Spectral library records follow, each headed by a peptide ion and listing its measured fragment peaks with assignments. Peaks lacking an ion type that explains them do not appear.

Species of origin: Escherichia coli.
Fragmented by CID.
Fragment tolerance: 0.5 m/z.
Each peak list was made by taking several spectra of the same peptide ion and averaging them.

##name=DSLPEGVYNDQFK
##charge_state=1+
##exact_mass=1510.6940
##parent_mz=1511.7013
peak;m/z;rel_int;label
1;814.5;20;y6
2;970.4;37;y8
3;1178.5;10;y10-H2O
4;1179.5;13;y10-NH3
5;1196.5;82;y10
6;1309.7;12;y11
7;1396.5;100;y12
8;1493.7;20;parent-H2O
9;1494.7;35;parent-NH3
Estimated probability: 0.99

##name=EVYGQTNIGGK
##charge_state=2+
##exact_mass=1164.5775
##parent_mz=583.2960
peak;m/z;rel_int;label
1;261.3;20;y3
2;374.2;17;y4
3;431.2;7;b4-H2O
4;469.3;100;y9^2+
5;488.1;17;y5
6;559.0;12;b5-H2O
7;571.2;7;y6-H2O
8;572.2;11;y6-NH3
9;574.0;13;parent-H2O^2+
10;660.3;11;b6-H2O
11;717.4;14;y7
12;757.3;7;y8-NH3
13;774.3;48;y8
14;887.3;21;b8-H2O
15;905.4;3;b8
16;937.3;53;y9
17;944.3;5;b9-H2O
18;1036.4;13;y10
19;1037.4;6;y10 iso1
Estimated probability: 0.99

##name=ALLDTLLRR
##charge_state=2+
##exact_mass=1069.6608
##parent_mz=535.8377
peak;m/z;rel_int;label
1;175.1;7;y1
2;185.0;2;b2
3;329.8;100;y5^2+
4;387.3;4;y6^2+
5;413.2;2;b4
6;426.3;3;y3-H2O
7;444.0;9;y3 or y7^2+
8;500.3;2;y8^2+
9;514.0;5;b5
10;514.9;2;b5 iso1
11;526.7;16;parent-H2O^2+
12;641.4;4;y5-NH3
13;642.5;2;y5-NH3 iso1
14;658.4;5;y5
15;659.4;2;y5 iso1
16;756.3;7;y6-NH3
17;757.3;3;y6-NH3 iso1
18;869.5;6;y7-NH3
19;870.5;3;y7-NH3 iso1
20;896.4;10;b8
21;897.4;5;b8 iso1
Estimated probability: 0.99

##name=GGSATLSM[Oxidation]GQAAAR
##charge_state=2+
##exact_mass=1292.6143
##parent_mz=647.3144
peak;m/z;rel_int;label
1;246.2;11;y2
2;255.2;3;b4-H2O
3;317.2;14;y3
4;374.1;5;b5
5;388.2;23;y4
6;469.2;30;b6-H2O
7;470.4;5;b6-H2O iso1
8;511.3;6;y10^2+
9;516.3;5;y5
10;556.2;10;b7-H2O or y6-NH3
11;573.2;34;y6
12;581.3;11;y12-H2O^2+
13;638.4;13;parent-H2O^2+
14;703.3;13;b8-H2O or y7-NH3
15;720.3;26;y7
16;721.3;10;b8
17;789.4;5;y8-H2O
18;790.5;3;y8-H2O iso1
19;807.2;100;y8
20;808.3;32;y8 iso1
21;888.4;9;b10-H2O
22;889.5;4;b10-H2O iso1
23;906.3;9;b10
24;920.4;27;y9
25;921.4;10;y9 iso1
26;959.4;8;b11-H2O
27;977.4;7;b11
28;1021.5;16;y10
29;1022.4;7;y10 iso1
30;1030.4;8;b12-H2O
31;1048.4;11;b12
32;1049.4;5;b12 iso1
33;1101.4;6;b13-H2O
34;1102.3;3;b13-H2O iso1
Estimated probability: 0.99